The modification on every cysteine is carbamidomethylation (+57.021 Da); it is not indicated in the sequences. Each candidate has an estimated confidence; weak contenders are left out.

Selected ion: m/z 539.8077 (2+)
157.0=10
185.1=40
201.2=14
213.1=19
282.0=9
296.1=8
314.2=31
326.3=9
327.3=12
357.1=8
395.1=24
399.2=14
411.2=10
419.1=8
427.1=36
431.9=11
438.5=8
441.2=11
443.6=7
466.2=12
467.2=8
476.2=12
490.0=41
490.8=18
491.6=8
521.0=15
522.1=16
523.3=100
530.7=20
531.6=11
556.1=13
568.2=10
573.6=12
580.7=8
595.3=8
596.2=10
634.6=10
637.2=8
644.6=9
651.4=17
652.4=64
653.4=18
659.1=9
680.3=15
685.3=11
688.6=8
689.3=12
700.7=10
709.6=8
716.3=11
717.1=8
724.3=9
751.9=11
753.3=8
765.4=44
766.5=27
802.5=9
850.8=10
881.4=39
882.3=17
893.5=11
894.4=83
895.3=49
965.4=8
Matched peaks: y2+ +EK[Label:13C(6)] = 282.0 | y4+ +AL = 466.2 | y7+ +VEA = 765.4 | y8+ +E = 894.4 | y9+ +A = 965.4 | b2+ +LA = 185.1 | b3+ +E = 314.2 | b3-H2O+ = 296.1 | b6-H2O+ = 595.3 | a2+ = 157.0 | y3+ or b4-H2O+ = 395.1 | parent-H2O++ = 530.7 | y7+ isotope = 766.5 | y8+ isotope = 895.3
Candidate: LAEVEAALEK[Label:13C(6)] - secure, 99%
PTMs: a heavy SILAC label on K10
Monoisotopic mass: 1077.6013 Da
Matched intensity: 32%
Bond coverage: 5 of 9
Species: Mus musculus
Order not shown by the fragments: V4-A6, A7-L8, E9-K10

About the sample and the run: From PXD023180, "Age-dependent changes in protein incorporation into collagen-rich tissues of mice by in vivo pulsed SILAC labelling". This sample is of Mus musculus origin. Conditions of this sample: treatment: pulsed SILAC heavy lysine diet. Cleaved with trypsin. Fragmentation was done with CID. Fragment masses are of low resolution, good to about 0.5 m/z.